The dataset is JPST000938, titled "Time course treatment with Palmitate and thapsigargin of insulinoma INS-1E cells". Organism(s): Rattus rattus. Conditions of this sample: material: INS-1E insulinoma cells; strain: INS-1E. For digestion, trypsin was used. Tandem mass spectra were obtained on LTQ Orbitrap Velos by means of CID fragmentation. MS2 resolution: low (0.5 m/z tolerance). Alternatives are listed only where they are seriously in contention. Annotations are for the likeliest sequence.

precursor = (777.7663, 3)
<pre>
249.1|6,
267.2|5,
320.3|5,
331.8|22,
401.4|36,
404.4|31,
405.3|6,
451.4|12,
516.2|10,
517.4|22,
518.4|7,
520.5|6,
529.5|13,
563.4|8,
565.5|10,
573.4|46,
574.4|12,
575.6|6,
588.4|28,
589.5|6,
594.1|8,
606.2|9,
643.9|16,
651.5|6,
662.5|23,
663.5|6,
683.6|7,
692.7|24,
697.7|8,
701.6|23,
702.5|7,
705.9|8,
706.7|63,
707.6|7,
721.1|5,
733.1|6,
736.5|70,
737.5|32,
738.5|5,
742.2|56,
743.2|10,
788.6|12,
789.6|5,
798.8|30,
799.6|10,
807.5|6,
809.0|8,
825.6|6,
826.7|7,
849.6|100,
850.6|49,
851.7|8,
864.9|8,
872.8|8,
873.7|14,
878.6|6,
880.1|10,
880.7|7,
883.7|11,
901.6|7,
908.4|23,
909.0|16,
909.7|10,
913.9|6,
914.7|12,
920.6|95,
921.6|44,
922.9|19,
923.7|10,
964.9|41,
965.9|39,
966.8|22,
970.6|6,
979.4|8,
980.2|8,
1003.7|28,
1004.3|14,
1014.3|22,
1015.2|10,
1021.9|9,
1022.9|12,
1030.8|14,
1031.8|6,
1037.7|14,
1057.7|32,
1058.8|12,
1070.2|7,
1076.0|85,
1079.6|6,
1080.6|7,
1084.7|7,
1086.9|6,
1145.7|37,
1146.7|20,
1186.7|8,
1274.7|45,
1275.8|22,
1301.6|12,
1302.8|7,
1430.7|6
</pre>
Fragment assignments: [(401.4, "y3 +IIR"), (573.4, "y5 +GD"), (736.5, "y6 +Y"), (849.6, "y7 +L"), (920.6, "y8 +A"), (1057.7, "y9 +H"), (529.5, "y9++"), (1186.7, "y10 +E"), (594.1, "y10++"), (1301.6, "y11 +D"), (651.5, "y11++"), (1430.7, "y12 +E"), (872.8, "y15++ +LSL"), (964.9, "y17++ +LA"), (404.4, "b1 +[iTRAQ8plex]-V"), (517.4, "b2 +L"), (588.4, "b3 +A"), (701.6, "b4 +L"), (788.6, "b5 +S"), (901.6, "b6 +L"), (1030.8, "b7 +E"), (1145.7, "b8 +D"), (1274.7, "b9 +E"), (706.7, "b10++ +H"), (742.2, "b11++ +A"), (798.8, "b12++ +L"), (880.1, "b13++ +Y"), (1022.9, "b16++ +GDI"), (520.5, "y9-H2O++"), (683.6, "b4-H2O"), (883.7, "b6-H2O"), (733.1, "b11-H2O++"), (1070.2, "b17-H2O++"), (873.7, "a6"), (908.4, "y16++ or b14++"), (405.3, "b1 isotope"), (518.4, "b2 isotope"), (574.4, "y5 isotope"), (589.5, "b3 isotope"), (702.5, "b4 isotope"), (737.5, "y6 isotope"), (850.6, "y7 isotope"), (921.6, "y8 isotope"), (1031.8, "b7 isotope"), (1058.8, "y9 isotope"), (1146.7, "b8 isotope"), (1275.8, "b9 isotope"), (1302.8, "y11 isotope")]
Leading candidate: [iTRAQ8plex]-VLALSLEDEHALYGDIIR - secure, 99%
PTMs: an iTRAQ 8-plex tag on the N-terminus; Formula: C98[13C]7H171N26[15N]O32; Monoisotopic mass: 2330.2789 Da; Error: -0.8 ppm; Share of listed intensity explained: 65%; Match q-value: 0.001; From protein: UDP-GalNAc:beta-1,3-N-acetylgalactosaminyltransferase 1 (B3galnt1, Q6AY39); Protein positions: 128-145; Precursor neutral mass: 2330.277 Da; Order not fixed by the main ion series: G14-D15, I17-R18